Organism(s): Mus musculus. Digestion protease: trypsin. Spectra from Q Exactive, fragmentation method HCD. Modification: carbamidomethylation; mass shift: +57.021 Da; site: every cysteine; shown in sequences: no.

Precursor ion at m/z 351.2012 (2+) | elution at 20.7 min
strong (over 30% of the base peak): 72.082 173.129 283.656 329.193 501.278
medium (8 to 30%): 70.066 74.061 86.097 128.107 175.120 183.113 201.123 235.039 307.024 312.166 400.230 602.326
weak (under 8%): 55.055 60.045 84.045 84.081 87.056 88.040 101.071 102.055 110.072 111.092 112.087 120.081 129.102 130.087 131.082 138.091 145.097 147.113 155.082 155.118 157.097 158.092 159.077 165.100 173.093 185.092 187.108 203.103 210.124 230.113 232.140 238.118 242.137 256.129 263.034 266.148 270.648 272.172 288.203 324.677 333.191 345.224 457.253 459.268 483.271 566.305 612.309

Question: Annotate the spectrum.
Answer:
175.120	y1
232.140	y2
329.193	y3
400.230	y4
501.278	y5
602.326	y6
201.123	b2
158.092	y1-NH3
312.166	y3-NH3
483.271	y5-H2O
242.137	y5-H2O++
183.113	b2-H2O
173.129	a2
145.097	internal-TA-CO
155.082	internal-PG
173.093	internal-TA
185.092	internal-TT-H2O
203.103	internal-TT
70.066	imm P
72.082	imm V
74.061	imm T
112.087	imm R-NH3

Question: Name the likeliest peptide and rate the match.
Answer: VTTAPGR (confident)

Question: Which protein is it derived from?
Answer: High mobility group protein HMG-I/HMG-Y (Hmga1, P17095), residues 75 to 81 (other genes whose proteins hold it: 1).

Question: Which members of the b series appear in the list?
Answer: b2.

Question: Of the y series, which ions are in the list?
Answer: y1, y2, y3, y4, y5 and y6.